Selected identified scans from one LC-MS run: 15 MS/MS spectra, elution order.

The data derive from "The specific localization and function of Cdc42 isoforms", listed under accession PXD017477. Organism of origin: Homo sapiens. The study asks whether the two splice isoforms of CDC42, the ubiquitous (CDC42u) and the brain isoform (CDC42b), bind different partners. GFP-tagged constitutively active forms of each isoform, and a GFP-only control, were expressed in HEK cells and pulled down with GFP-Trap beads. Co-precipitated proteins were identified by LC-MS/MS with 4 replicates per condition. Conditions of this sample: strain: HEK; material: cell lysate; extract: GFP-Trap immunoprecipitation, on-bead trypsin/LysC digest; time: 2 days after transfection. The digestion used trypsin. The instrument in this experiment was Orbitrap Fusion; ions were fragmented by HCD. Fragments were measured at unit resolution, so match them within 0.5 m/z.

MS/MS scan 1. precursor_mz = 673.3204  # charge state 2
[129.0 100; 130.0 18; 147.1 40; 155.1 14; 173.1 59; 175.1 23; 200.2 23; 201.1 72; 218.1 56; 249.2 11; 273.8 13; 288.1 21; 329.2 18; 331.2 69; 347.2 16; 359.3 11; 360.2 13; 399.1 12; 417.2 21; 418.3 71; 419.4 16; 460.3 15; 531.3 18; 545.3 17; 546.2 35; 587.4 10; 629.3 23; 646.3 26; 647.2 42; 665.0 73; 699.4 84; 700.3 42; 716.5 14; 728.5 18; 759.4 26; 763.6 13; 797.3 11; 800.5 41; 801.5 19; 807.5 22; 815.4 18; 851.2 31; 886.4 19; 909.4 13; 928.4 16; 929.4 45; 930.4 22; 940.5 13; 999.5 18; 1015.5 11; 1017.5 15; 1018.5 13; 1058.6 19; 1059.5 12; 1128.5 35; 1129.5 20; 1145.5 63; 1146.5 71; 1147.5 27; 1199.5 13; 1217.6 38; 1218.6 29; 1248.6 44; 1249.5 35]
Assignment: PCSEETPAISPSK
Posterior probability: 0.90
Species: Homo sapiens
Identified fragments: 129.0 [y1-H2O] | 699.4 [y7] | 201.1 [b2] | 418.3 [y4] | 331.2 [y3] | 1145.5 [y11] | 173.1 [a2] | 929.4 [y9] | 1248.6 [y12] | 647.2 [b6] | 700.3 [y7+i] | 800.5 [y8] | 147.1 [y1] | 546.2 [b5] | 1249.5 [y12+i] | 629.3 [b6-H2O] | 930.4 [y9+i] | 288.1 [b3] | 417.2 [b4] | 1058.6 [y10] | 801.5 [y8+i] | 815.4 [b8] | 531.3 [y5] | 928.4 [b9] | 419.4 [y4+i] | 1199.5 [b12] | 1059.5 [y10+i] | 399.1 [b4-H2O] | 797.3 [b8-H2O] | 1015.5 [b10]

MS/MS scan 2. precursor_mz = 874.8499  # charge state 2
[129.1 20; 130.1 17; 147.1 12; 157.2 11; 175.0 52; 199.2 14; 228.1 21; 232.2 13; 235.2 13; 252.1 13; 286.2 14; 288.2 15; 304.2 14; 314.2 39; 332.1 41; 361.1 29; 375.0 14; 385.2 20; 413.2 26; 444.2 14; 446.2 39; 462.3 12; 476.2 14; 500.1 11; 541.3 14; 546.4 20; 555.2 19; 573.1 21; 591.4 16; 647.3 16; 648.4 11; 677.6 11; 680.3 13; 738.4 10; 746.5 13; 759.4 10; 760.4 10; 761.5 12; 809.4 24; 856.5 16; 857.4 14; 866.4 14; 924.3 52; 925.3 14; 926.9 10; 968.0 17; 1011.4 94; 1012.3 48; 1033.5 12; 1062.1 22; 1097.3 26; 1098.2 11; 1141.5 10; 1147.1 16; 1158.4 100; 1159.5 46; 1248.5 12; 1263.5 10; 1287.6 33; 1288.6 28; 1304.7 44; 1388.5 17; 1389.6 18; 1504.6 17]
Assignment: SSADTEFSDECTTAER
Posterior probability: 0.90
Species: Homo sapiens
Identified fragments: 1158.4 [y10] | 1011.4 [y9] | 924.3 [y8] | 175.0 [b2 or y1] | 1012.3 [y9+i] | 1159.5 [y10+i] | 1287.6 [y11] | 361.1 [b4] | 1288.6 [y11+i] | 809.4 [y7] | 228.1 [b3-H2O] | 573.1 [b6-H2O] | 1389.6 [y12+i] | 1388.5 [y12] | 444.2 [b5-H2O] | 925.3 [y8+i] | 286.2 [y2-H2O] | 476.2 [y4] | 304.2 [y2] | 680.3 [y6] | 147.1 [a2] | 157.2 [y1-H2O or b2-H2O] | 1141.5 [y10-NH3]

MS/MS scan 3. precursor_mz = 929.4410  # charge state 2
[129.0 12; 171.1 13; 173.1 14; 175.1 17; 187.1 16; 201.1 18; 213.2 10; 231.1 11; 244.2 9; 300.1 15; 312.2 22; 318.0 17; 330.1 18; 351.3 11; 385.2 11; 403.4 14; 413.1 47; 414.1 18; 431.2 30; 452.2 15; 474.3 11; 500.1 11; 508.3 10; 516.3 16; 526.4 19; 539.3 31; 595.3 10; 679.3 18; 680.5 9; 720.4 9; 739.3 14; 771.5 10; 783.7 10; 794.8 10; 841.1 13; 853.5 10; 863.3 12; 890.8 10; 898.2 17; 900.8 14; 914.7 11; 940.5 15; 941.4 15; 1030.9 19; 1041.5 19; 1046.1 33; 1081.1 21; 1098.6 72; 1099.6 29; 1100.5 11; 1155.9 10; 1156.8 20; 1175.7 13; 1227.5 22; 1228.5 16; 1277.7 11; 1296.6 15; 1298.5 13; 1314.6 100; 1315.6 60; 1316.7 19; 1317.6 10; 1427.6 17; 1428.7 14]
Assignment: LSETISEGTSNSLSTCTK
Posterior probability: 0.90
Species: Homo sapiens
Identified fragments: 1314.6 [y13] | 1098.6 [y11] | 1315.6 [y13+i] | 413.1 [b4-H2O] | 539.3 [y5] | 431.2 [b4] | 1099.6 [y11+i] | 312.2 [b3-H2O] | 1227.5 [y12] | 526.4 [b5-H2O] | 1041.5 [y10] | 414.1 [b4-H2O+i] | 201.1 [b2] | 330.1 [b3] | 1427.6 [y14] | 1228.5 [y12+i] | 516.3 [a5] | 940.5 [y9] | 452.2 [y4] | 173.1 [a2] | 1428.7 [y14+i] | 739.3 [y7] | 351.3 [y3] | 853.5 [y8]

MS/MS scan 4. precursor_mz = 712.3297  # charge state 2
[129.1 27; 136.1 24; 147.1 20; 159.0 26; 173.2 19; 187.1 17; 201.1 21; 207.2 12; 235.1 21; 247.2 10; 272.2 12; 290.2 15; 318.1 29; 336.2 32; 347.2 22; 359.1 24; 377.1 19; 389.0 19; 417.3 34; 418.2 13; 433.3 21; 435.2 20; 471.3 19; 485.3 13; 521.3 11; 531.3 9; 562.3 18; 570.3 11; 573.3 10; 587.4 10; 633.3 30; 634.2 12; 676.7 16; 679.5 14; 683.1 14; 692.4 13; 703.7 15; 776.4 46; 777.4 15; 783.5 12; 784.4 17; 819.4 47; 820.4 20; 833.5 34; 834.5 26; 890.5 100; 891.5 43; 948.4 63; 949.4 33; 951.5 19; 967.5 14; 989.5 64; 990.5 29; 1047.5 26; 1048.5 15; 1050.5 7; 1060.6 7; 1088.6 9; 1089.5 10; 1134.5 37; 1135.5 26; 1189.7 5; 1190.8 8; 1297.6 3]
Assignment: SCVSVEWAEGGATK
Posterior probability: 0.90
Species: Homo sapiens
Identified fragments: 948.4 [y9] | 819.4 [y8] | 1134.5 [y11] | 949.4 [y9+i] | 633.3 [y7] | 129.1 [y1-H2O] | 1135.5 [y11+i] | 1047.5 [y10] | 159.0 [W immonium] | 359.1 [b4-H2O] | 433.3 [y5] | 147.1 [y1] | 820.4 [y8+i] | 377.1 [b4] | 562.3 [y6] | 290.2 [b3] | 272.2 [b3-H2O] | 634.2 [y7+i]

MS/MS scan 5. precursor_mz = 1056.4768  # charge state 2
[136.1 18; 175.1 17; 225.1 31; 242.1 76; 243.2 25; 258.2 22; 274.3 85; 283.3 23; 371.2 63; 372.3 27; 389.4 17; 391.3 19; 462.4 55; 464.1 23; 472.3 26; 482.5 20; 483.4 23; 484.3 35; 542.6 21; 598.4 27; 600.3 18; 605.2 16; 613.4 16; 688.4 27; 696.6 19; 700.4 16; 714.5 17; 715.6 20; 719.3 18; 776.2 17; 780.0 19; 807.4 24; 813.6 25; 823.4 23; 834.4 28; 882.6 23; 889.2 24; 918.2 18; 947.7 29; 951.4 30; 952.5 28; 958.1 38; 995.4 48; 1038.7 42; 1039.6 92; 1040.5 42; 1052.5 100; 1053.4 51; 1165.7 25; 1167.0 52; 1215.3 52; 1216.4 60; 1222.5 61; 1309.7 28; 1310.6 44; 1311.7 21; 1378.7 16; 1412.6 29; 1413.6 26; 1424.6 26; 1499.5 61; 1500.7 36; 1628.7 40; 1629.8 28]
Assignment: LQELESCSGLGSTSDDTDVR
Posterior probability: 0.90
Species: Homo sapiens
Identified fragments: 1052.5 [y10] | 274.3 [y2] | 242.1 [b2] | 371.2 [b3] | 1222.5 [y12] | 1499.5 [y15] | 1053.4 [y10+i] | 995.4 [y9] | 1628.7 [y16] | 1500.7 [y15+i] | 484.3 [b4] | 225.1 [b2-NH3] | 1412.6 [y14] | 1309.7 [y13] | 1629.8 [y16+i] | 1413.6 [y14+i] | 472.3 [y4-H2O] | 1165.7 [y11] | 807.4 [y7] | 175.1 [y1] | 389.4 [y3] | 605.2 [y5] | 700.4 [b6] | 613.4 [b5]

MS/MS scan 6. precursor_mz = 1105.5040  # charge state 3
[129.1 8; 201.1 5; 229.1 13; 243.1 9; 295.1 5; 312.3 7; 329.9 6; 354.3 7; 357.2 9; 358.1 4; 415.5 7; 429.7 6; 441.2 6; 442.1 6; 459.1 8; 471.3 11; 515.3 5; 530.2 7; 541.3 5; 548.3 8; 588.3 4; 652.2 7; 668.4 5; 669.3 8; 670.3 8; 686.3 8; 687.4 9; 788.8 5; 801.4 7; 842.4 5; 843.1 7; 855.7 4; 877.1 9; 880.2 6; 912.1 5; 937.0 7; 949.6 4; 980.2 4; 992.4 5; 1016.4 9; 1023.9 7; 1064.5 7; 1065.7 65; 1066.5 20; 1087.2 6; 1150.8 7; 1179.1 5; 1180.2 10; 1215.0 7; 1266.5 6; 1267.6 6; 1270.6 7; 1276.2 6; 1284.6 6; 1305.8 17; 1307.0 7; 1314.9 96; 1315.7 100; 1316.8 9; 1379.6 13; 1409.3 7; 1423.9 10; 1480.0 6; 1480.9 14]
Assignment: VEQNSEPCAGSSSESDLQTVFKNESLNAESK
Posterior probability: 0.90
Species: Homo sapiens
Identified fragments: 1314.9 [y25(2+)] | 1305.8 [y25-H2O(2+)] | 229.1 [b2] | 1379.6 [y26(2+)] | 471.3 [b4] | 1016.4 [b20-H2O(2+) or b20-NH3(2+)] | 357.2 [b3] | 687.4 [b6] | 877.1 [y25(3+)] | 669.3 [b6-H2O] | 129.1 [y1-H2O] | 548.3 [y5] | 1150.8 [y21(2+)] | 1480.0 [y28(2+)] | 1179.1 [y22(2+)] | 201.1 [a2] | 912.1 [y16(2+)] | 541.3 [b5-NH3]

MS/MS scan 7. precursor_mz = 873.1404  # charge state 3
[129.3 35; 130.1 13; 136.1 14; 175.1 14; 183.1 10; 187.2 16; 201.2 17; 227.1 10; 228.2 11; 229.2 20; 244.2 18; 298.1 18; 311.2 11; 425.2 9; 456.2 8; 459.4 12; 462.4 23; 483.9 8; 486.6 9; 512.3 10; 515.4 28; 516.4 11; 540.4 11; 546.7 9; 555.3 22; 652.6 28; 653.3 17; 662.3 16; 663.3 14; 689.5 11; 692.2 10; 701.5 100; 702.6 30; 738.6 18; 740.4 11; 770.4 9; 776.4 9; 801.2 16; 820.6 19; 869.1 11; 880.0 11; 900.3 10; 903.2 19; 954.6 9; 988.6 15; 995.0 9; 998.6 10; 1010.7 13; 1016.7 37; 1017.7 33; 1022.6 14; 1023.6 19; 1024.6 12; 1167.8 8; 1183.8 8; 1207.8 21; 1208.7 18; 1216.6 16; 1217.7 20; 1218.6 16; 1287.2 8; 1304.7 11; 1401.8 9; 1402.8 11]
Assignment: VEVKVPPAPVPCPPPSPGPSAVPSSPK
Posterior probability: 0.90
Species: Homo sapiens
Identified fragments: 701.5 [y15(2+)] | 1016.7 [b10] | 129.3 [y1-H2O] | 515.4 [y5] | 555.3 [b5] | 1207.8 [y13] | 229.2 [b2] | 1023.6 [y11] | 820.6 [b8] | 1208.7 [y13+i] | 244.2 [y2] | 653.3 [y14(2+)] | 201.2 [a2] | 1216.6 [b12] | 1024.6 [y11+i] | 459.4 [b9(2+)] | 1304.7 [y14] | 516.4 [y5+i] | 998.6 [b10-H2O] | 227.1 [y2-NH3] | 1401.8 [y15] | 456.2 [b4]

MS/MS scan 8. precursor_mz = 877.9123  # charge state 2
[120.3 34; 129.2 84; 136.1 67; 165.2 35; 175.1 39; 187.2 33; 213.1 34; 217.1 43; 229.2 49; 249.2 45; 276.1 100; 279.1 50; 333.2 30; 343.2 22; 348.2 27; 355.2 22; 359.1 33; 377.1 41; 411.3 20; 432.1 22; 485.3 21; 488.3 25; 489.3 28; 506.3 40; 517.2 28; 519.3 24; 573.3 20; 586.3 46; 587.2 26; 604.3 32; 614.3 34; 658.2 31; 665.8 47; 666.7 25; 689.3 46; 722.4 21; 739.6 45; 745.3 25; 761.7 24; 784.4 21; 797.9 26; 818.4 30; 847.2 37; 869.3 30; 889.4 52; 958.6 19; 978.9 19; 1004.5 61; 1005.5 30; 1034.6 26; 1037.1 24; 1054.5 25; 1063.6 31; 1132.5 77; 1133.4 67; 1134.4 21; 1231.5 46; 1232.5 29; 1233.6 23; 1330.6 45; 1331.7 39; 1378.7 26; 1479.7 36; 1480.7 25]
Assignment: FQTFVQDAESNPLCR
Posterior probability: 0.90
Species: Homo sapiens
Identified fragments: 276.1 [b2] | 1132.5 [y10] | 1133.4 [y10+i] | 1004.5 [y9] | 889.4 [y8] | 1231.5 [y11] | 689.3 [y6] | 377.1 [b3] | 506.3 [b4-H2O] | 175.1 [y1] | 1479.7 [y13] | 359.1 [b3-H2O] | 1005.5 [y9+i] | 818.4 [y7] | 1232.5 [y11+i] | 1378.7 [y12] | 1480.7 [y13+i] | 488.3 [y4]

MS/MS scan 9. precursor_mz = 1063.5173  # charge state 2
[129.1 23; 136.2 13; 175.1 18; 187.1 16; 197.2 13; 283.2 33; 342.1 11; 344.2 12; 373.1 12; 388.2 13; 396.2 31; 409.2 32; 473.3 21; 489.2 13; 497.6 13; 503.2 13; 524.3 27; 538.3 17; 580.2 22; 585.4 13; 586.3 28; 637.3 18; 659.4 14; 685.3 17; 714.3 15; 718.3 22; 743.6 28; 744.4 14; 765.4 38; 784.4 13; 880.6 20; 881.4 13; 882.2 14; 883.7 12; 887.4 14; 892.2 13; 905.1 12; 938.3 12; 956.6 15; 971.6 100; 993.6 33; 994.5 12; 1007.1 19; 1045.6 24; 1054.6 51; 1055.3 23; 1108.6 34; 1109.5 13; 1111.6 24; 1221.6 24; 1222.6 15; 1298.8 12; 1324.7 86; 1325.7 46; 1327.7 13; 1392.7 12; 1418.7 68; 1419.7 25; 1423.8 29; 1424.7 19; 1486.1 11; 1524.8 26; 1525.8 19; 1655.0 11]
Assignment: LTEEETVCLDLDKVEAYR
Posterior probability: 0.90
Species: Homo sapiens
Identified fragments: 1324.7 [y11] | 1054.6 [precursor-H2O(2+)] | 1325.7 [y11+i] | 765.4 [y6] | 1108.6 [y9] | 993.6 [y8] | 409.2 [y3] | 1423.8 [y12] | 1524.8 [y13] | 1221.6 [y10] | 473.3 [b4] | 880.6 [y7] | 1525.8 [y13+i] | 1424.7 [y12+i] | 1007.1 [y17(2+)] | 175.1 [y1] | 637.3 [y5] | 685.3 [b6-H2O] | 538.3 [y4] | 187.1 [a2] | 956.6 [y16(2+)] | 1222.6 [y10+i] | 887.4 [b8-H2O] | 197.2 [b2-H2O] | 784.4 [b7-H2O] | 892.2 [y15(2+)] | 1109.5 [y9+i] | 881.4 [y7+i] | 136.2 [Y immonium] | 994.5 [y8+i] | 344.2 [b3]

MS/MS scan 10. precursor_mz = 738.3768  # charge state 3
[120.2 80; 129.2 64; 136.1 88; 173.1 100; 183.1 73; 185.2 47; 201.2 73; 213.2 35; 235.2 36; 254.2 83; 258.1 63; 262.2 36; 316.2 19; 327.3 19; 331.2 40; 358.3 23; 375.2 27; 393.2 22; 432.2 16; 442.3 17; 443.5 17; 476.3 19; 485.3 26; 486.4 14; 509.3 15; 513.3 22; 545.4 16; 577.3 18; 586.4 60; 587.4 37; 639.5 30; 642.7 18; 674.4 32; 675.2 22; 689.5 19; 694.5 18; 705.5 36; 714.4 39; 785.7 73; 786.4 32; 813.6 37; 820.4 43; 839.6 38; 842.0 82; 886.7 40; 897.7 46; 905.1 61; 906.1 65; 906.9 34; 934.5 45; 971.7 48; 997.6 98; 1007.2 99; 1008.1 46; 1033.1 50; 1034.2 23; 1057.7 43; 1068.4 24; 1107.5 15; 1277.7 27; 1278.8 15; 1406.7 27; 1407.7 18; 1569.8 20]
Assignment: VTAMQLYECQLIDKTTLDK
Posterior probability: 0.90
Species: Homo sapiens
Identified fragments: 173.1 [a2] | 1007.2 [y17(2+)] | 136.1 [Y immonium] | 254.2 [b3-H2O] | 842.0 [y14(2+)] | 201.2 [b2] | 785.7 [y13(2+)] | 183.1 [b2-H2O] | 906.1 [y15(2+)] | 129.2 [y1-H2O] | 971.7 [y16(2+)] | 1057.7 [y18(2+)] | 820.4 [y7] | 705.5 [y6] | 262.2 [y2] | 639.5 [y11(2+)] | 1277.7 [y11] | 375.2 [y3] | 1406.7 [y12] | 358.3 [y3-NH3] | 513.3 [b5-H2O] | 1569.8 [y13] | 476.3 [y4] | 1407.7 [y12+i] | 577.3 [y5] | 1278.8 [y11+i]

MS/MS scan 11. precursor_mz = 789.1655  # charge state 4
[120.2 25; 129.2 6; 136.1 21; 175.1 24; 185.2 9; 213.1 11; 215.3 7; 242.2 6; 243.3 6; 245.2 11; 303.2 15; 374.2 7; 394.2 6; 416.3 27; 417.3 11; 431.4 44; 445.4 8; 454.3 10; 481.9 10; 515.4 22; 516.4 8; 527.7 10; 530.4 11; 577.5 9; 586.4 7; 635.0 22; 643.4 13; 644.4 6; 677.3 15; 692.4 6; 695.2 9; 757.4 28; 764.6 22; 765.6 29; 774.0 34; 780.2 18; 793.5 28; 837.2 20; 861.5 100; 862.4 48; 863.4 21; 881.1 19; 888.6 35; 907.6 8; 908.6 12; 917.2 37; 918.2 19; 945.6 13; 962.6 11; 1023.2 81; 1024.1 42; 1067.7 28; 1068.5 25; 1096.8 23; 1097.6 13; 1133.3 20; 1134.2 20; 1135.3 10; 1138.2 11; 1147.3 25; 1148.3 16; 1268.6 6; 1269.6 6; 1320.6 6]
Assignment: TPLRPLDPTRLQGINCGPDFTPSFANLGR
Posterior probability: 0.90
Species: Homo sapiens
Identified fragments: 861.5 [y8] | 1023.2 [b19(2+)] | 862.4 [y8+i] | 431.4 [y8(2+)] | 917.2 [b17(2+)] | 888.6 [b16(2+)] | 793.5 [b7] | 120.2 [F immonium] | 1147.3 [b21(2+)] | 175.1 [y1] | 1096.8 [b20(2+)] | 764.6 [y7] | 837.2 [b15(2+)] | 780.2 [b14(2+)] | 677.3 [y6] | 962.6 [y9] | 1138.2 [b21-H2O(2+)] | 530.4 [y5] | 481.9 [y9(2+)] | 695.2 [b12(2+)] | 215.3 [y2-NH3]

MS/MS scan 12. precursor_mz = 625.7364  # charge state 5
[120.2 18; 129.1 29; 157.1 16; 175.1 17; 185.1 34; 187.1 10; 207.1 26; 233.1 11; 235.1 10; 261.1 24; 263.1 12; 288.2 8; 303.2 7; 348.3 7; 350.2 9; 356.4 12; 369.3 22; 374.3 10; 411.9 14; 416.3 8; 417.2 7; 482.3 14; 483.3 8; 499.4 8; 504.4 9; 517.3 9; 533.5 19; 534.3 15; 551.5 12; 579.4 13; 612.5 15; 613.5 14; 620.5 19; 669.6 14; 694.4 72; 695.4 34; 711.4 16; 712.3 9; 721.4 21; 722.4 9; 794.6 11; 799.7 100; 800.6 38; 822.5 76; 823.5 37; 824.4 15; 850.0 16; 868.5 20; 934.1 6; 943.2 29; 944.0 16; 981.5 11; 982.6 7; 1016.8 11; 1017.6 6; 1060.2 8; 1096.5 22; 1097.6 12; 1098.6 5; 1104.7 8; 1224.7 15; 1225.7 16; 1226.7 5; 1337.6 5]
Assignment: VIRPLDQPSSFDATPYIKDLFTCTIKR
Posterior probability: 0.90
Species: Homo sapiens
Identified fragments: 799.7 [y13(2+)] | 822.5 [b7] | 694.4 [b6] | 823.5 [b7+i] | 695.4 [b6+i] | 185.1 [a2] | 943.2 [y16(2+)] | 369.3 [b3] | 1096.5 [y9] | 721.4 [y6] | 868.5 [y7] | 533.5 [y13(3+)] | 620.5 [y5] | 120.2 [F immonium] | 175.1 [y1] | 850.0 [y14(2+)] | 157.1 [y1-H2O] | 1224.7 [y10] | 411.9 [b7(2+)] | 579.4 [b5] | 1097.6 [y9+i] | 981.5 [y8] | 1016.8 [y17(2+)] | 517.3 [y4] | 722.4 [y6+i] | 416.3 [y3] | 499.4 [y4-H2O] | 1060.2 [y18(2+)] | 982.6 [y8+i] | 303.2 [y2] | 934.1 [y16-H2O(2+)]

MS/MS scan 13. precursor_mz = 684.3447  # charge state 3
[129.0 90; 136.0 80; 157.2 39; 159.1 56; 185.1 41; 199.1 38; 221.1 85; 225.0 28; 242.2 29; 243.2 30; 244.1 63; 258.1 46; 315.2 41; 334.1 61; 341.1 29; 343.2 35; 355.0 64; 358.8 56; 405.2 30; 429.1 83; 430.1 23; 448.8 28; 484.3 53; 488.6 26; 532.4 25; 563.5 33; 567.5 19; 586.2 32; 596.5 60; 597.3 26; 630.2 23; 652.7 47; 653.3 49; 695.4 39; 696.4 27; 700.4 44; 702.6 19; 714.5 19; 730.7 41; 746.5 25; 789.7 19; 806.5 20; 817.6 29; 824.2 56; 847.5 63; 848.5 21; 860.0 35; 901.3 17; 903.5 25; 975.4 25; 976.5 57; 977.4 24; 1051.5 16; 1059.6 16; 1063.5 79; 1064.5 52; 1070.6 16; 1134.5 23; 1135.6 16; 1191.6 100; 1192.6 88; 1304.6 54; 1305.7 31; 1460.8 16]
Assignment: YGIAWGVLGASEFCLHTAR
Posterior probability: 0.90
Species: Homo sapiens
Identified fragments: 1191.6 [y11] | 1192.6 [y11+i] | 221.1 [b2] | 136.0 [Y immonium] | 1063.5 [y9] | 847.5 [y7] | 334.1 [b3] | 596.5 [y11(2+)] | 976.5 [y8] | 159.1 [W immonium] | 824.2 [y15(2+)] | 1304.6 [y12] | 484.3 [y4] | 1064.5 [y9+i] | 652.7 [y12(2+)] | 700.4 [y6] | 730.7 [y14(2+)] | 157.2 [y1-H2O] | 1305.7 [y12+i] | 405.2 [b4] | 903.5 [b17(2+)] | 532.4 [y9(2+)] | 977.4 [y8+i] | 1134.5 [y10] | 630.2 [b6-H2O or y18(3+)] | 848.5 [y7+i] | 702.6 [y13(2+)] | 1460.8 [y14] | 1135.6 [y10+i]

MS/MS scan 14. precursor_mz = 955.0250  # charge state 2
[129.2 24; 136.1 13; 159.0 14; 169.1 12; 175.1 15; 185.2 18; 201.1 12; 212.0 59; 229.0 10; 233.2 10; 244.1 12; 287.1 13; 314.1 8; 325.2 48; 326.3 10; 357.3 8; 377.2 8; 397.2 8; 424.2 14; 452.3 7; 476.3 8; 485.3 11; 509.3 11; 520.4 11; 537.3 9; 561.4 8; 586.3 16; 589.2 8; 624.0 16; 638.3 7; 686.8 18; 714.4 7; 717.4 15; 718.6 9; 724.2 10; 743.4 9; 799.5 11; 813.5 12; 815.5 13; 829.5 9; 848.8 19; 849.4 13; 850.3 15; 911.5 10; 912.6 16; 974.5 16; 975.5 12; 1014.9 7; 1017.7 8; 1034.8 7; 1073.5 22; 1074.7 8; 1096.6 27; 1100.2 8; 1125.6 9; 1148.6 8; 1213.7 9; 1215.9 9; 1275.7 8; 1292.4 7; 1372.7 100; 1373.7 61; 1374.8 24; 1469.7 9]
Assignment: VLPNLPCVVQEGAIVMAR
Posterior probability: 0.90
Species: Homo sapiens
Identified fragments: 1372.7 [y13] | 1373.7 [y13+i] | 1073.5 [y10] | 185.2 [a2] | 686.8 [y13(2+)] | 974.5 [y9] | 717.4 [y7] | 175.1 [y1] | 424.2 [b4] | 849.4 [y16(2+)] | 975.5 [y9+i] | 520.4 [b5-NH3] | 509.3 [a5] | 229.0 [y2-NH3] | 743.4 [y14(2+)] | 718.6 [y7+i] | 537.3 [b5] | 476.3 [y4] | 1074.7 [y10+i] | 589.2 [y5] | 1275.7 [y12] | 377.2 [y3] | 638.3 [y12(2+)]

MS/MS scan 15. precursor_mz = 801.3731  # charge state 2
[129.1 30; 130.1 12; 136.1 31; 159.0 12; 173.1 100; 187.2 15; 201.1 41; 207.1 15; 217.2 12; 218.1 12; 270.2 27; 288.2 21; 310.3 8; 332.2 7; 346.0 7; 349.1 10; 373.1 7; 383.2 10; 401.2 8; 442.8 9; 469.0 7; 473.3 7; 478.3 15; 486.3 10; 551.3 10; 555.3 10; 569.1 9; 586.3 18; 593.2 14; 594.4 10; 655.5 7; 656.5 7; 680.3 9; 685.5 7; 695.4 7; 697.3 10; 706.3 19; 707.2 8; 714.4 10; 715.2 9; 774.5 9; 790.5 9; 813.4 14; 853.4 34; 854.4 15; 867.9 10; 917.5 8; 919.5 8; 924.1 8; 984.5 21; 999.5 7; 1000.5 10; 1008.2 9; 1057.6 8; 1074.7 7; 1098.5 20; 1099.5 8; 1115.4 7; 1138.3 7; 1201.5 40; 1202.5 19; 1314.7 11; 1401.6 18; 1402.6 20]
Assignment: SLSLCNMFLDEMAK
Posterior probability: 0.90
Species: Homo sapiens
Identified fragments: 173.1 [a2] | 201.1 [b2] | 1201.5 [y10] | 853.4 [y7] | 129.1 [y1-H2O] | 270.2 [b3-H2O] | 288.2 [b3] | 984.5 [y8] | 1098.5 [y9] | 706.3 [y6] | 1202.5 [y10+i] | 1401.6 [y12] | 854.4 [y7+i] | 478.3 [y4] | 593.2 [y5] | 218.1 [y2] | 383.2 [b4-H2O] | 349.1 [y3] | 486.3 [b5-H2O] | 1099.5 [y9+i] | 707.2 [y6+i] | 401.2 [b4] | 373.1 [a4] | 332.2 [y3-NH3]